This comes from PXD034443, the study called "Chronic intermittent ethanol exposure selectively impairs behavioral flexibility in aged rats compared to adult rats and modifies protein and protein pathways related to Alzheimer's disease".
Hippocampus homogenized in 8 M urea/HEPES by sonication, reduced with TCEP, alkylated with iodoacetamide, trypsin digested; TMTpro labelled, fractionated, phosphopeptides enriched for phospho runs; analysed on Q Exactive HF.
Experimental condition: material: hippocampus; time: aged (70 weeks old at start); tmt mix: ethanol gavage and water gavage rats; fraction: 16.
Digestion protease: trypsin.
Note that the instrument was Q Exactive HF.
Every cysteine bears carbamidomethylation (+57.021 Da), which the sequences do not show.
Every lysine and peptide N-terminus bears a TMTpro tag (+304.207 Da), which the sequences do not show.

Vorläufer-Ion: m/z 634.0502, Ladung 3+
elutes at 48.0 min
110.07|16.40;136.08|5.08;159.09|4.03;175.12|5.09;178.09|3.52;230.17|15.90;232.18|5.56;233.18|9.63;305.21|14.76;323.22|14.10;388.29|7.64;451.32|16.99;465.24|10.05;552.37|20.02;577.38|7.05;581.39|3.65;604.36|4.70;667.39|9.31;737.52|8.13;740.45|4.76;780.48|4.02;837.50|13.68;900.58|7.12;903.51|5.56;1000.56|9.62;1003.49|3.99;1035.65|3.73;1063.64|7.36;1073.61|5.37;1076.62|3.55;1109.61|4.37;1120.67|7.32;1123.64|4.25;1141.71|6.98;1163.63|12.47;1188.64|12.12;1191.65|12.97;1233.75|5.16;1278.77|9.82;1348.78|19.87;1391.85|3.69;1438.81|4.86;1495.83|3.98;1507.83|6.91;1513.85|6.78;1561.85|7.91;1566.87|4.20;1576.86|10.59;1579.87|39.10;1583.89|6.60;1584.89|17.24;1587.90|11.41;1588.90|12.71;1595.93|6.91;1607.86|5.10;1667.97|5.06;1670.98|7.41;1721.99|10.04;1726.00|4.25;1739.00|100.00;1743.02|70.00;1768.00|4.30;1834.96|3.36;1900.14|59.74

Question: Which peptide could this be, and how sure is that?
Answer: KYYGLDTK 99%

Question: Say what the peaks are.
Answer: 1900.14 -> precursor, 552.37 -> y2, 1348.78 -> b6, 451.32 -> y1, 305.21 -> intact tag, 837.50 -> y5, 1163.63 -> y7, 1000.56 -> y6, 667.39 -> y3, 737.52 -> b1, 1063.64 -> b3, 1120.67 -> b4, 900.58 -> b2, 1233.75 -> b5, 136.08 -> immonium Y, 780.48 -> y4, 1035.65 -> a3